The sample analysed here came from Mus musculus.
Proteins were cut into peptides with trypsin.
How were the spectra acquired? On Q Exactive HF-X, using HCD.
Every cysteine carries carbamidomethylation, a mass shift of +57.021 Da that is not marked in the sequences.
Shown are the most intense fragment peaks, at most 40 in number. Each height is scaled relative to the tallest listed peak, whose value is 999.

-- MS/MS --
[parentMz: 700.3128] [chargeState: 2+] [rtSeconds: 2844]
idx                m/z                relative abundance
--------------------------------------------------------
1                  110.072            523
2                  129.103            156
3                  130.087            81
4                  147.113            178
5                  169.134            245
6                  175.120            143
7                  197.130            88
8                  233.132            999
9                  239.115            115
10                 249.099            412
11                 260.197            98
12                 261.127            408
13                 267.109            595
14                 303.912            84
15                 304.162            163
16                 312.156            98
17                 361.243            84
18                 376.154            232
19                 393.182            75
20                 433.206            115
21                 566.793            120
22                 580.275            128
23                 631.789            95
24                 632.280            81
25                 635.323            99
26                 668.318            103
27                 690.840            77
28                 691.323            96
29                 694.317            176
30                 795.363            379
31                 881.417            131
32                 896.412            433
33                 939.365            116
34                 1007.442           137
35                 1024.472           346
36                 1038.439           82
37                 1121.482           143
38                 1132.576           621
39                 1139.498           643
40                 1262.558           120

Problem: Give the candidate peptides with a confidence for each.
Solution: M(+15.99)LDQTTNFEER
Probability correct: 0.99
Could also be: n/a

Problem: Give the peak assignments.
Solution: y1 = 175.12 | y2 = 304.16 | y3 = 433.21 | y4 = 580.28 | y5 = 694.32 | y6 = 795.36 | y7 = 896.41 | y8 = 1024.47 | y9 = 1139.50 | b2 = 261.13 | b3 = 376.15 | y8-NH3 = 1007.44 | y9-H2O = 1121.48 | b2-CH4SO = 197.13 | b3-CH4SO = 312.16 | a2 = 233.13 | p-CH4SO(2+) = 668.32

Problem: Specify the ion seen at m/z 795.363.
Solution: You are looking at y6 at m/z 795.363, which corresponds to the last 6 residues (TNFEER), charge 1+.

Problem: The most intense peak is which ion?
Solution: The peak at m/z 233.132 belongs to a2, i.e. the first 2 residues (ML), charge 1+, minus CO.

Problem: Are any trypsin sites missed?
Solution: The peptide contains none.